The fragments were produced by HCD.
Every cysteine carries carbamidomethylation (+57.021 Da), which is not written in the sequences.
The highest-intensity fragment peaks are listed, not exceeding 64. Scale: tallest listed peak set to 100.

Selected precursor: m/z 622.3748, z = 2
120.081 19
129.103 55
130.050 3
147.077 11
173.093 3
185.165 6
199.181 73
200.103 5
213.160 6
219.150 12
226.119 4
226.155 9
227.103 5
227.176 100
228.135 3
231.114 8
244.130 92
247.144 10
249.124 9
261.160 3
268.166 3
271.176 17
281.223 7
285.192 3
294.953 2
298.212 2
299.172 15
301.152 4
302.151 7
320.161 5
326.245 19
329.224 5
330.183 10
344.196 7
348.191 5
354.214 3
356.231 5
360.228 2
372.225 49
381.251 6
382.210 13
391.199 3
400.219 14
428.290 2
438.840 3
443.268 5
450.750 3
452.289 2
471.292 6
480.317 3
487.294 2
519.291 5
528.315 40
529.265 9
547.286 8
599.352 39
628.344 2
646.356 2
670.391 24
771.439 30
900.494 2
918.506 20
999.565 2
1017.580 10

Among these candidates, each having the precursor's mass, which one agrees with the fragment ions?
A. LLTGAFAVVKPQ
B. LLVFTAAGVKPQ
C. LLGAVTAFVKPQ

B: LLVFTAAGVKPQ. Looking at matched b and y ions, we get 6 for A, 12 for B and 6 for C.

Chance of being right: 99%
Marked peaks: 120.081 = imm F, 130.050 = y(1)-17, 147.077 = y(1), 173.093 = int TA, 185.165 = int LV-28, 199.181 = a(2), 200.103 = int AAG, 213.160 = int LV, 219.150 = int VF-28, 226.119 = y(2)-18, 226.155 = int KP, 227.103 = y(2)-17, 227.176 = b(2), 228.135 = int AGV, 231.114 = int FT-18, 244.130 = y(2), 247.144 = int VF, 249.124 = int FT, 285.192 = int GVK, 299.172 = int AAGV, 301.152 = int TAAG, 302.151 = int FTA-18, 320.161 = int FTA, 326.245 = b(3), 330.183 = int VFT-18, 348.191 = int VFT, 354.214 = y(3)-18, 356.231 = int AGVK, 360.228 = int LVF, 372.225 = y(3), 391.199 = int FTAA, 450.750 = y(9)-18^2, 471.292 = y(4), 528.315 = y(5), 599.352 = y(6), 670.391 = y(7), 771.439 = y(8), 900.494 = y(9)-18, 918.506 = y(9), 999.565 = y(10)-18, 1017.580 = y(10)